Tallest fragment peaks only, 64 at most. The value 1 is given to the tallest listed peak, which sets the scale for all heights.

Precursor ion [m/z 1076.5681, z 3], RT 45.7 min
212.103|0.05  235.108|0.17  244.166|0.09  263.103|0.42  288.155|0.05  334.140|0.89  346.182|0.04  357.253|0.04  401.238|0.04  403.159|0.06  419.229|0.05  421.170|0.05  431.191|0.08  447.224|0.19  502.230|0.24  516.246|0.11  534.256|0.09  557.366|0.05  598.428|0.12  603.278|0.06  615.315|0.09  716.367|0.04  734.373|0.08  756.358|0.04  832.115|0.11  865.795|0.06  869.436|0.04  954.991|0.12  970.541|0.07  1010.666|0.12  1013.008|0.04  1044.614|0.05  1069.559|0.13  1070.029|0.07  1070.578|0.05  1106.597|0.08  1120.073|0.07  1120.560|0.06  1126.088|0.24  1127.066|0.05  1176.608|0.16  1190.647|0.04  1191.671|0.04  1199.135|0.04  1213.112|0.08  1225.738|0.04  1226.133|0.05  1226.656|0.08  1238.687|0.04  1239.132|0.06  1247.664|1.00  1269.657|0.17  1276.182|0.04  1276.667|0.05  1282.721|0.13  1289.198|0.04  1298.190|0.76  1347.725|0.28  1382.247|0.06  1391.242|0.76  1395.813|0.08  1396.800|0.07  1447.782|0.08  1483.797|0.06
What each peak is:
* 212.103 = internal PN
* 235.108 = a2
* 244.166 = y2
* 263.103 = b2
* 288.155 = internal SVT
* 334.140 = b3
* 357.253 = y3
* 401.238 = internal ISVT
* 419.229 = a4
* 447.224 = b4
* 516.246 = b5-H2O
* 534.256 = b5
* 598.428 = y5
* 615.315 = b6-H2O
* 716.367 = b7-H2O
* 734.373 = b7
* 1010.666 = y9
* 1106.597 = y20^2
* 1199.135 = y22^2
* 1247.664 = y23^2
* 1298.190 = y24^2
* 1347.725 = y25^2
* 1382.247 = y26-H2O^2
* 1391.242 = y26^2
* 1447.782 = y27^2
Sequence: DFAISVTPNASTESNPDRVTDAILDKLLPK (0.90)
Mods: none | Chemical formula: C141H231N37O49 | Calculated mass: 3226.6721 Da | Mass error: +3.2 ppm | Matched intensity: 65% | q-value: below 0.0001 | From protein: DUF1800 domain-containing protein (Celly_1735, F0RBD7) | Location: 409-438 | Precursor neutral mass: 3226.682 Da | Residues the ladder does not order: D1-F2, N9-A10, S11-D21, A22-D25, K26-L27, P29-K30

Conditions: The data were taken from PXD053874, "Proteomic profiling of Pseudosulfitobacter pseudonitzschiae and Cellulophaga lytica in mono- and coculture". The study covers Cellulophaga lytica and Pseudosulfitobacter pseudonitzschiae. The sample: material: cells from agar colonies; medium: RMAR agar (1.2% agar). enzyme=trypsin. Instrument and fragmentation method: Orbitrap Exploris 480, HCD.